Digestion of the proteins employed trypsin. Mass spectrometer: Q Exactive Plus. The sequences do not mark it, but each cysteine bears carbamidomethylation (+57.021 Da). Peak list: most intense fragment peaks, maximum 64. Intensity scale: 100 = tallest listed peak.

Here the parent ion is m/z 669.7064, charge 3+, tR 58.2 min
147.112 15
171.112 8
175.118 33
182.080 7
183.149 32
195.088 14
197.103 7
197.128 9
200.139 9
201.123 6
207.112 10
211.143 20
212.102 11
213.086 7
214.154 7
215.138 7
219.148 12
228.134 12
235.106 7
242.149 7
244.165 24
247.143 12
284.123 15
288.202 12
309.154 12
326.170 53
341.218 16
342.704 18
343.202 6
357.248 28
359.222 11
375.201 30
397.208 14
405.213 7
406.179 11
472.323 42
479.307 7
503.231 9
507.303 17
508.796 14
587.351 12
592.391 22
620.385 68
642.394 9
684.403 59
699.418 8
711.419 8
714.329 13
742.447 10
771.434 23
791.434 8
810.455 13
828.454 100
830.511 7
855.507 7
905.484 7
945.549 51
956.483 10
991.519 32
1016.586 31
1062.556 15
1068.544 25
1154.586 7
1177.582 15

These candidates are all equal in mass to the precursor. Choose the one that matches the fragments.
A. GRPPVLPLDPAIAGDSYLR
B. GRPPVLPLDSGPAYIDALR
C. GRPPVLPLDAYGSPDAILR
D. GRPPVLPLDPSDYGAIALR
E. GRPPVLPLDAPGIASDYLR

Answer: C (GRPPVLPLDAYGSPDAILR). Matches (b and y ions) = 9 for A, 10 for B, 17 for C, 10 for D and 12 for E.

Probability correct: 99%
What each peak is:
175.118: y1
288.202: y2
472.323: y4
587.351: y5
684.403: y6
342.704: y6 2+
771.434: y7
828.454: y8
991.519: y9
1062.556: y10
1177.582: y11
507.303: b5
620.385: b6
359.222: b7 2+
945.549: b9
1016.586: b10
508.796: b10 2+
791.434: y15-H2O 2+
197.103: b2-NH3
479.307: a5
592.391: a6
183.149: int(LP-CO)
197.128: int(PV)
207.112: int(AY-CO)
211.143: int(LP)
213.086: int(PD)
235.106: int(AY)
284.123: int(PDA)
326.170: int(PLD)
397.208: int(PLDA)